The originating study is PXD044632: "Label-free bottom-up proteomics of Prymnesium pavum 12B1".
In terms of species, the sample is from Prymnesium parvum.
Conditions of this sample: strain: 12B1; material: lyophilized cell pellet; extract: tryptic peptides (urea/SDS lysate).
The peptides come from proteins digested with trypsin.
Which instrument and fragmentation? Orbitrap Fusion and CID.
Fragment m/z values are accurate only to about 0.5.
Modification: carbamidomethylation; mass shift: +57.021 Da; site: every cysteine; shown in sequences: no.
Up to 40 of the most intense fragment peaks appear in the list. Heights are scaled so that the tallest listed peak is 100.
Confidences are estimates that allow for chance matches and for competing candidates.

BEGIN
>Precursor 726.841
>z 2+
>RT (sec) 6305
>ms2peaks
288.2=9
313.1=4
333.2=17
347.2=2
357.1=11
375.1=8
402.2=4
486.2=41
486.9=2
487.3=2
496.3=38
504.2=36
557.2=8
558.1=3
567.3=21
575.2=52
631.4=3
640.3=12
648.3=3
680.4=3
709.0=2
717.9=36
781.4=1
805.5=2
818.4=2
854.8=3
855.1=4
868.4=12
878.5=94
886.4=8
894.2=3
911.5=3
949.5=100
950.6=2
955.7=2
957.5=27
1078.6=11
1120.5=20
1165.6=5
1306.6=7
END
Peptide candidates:
#1 [Acetyl]-MNSEAPTLAYWK, 0.99
Chemical formula: C66H97N15O20S
Explained intensity: 94%
Precursor neutral mass: 1451.667 Da
Labelled peaks:
y2: 333.2
y3: 496.3
y4: 567.3
y5: 680.4
y7: 878.5
y8: 949.5
y9: 1078.6
y10: 1165.6
y11^2: 640.3
b2: 288.2
b3: 375.1
b4: 504.2
b5: 575.2
b8: 886.4
b9: 957.5
b10: 1120.5
b11: 1306.6
y11-H2O^2: 631.4
b3-H2O: 357.1
b4-H2O: 486.2
b5-H2O: 557.2
b8-H2O: 868.4
a3: 347.2
prec-H2O^2: 717.9
y8 iso1: 950.6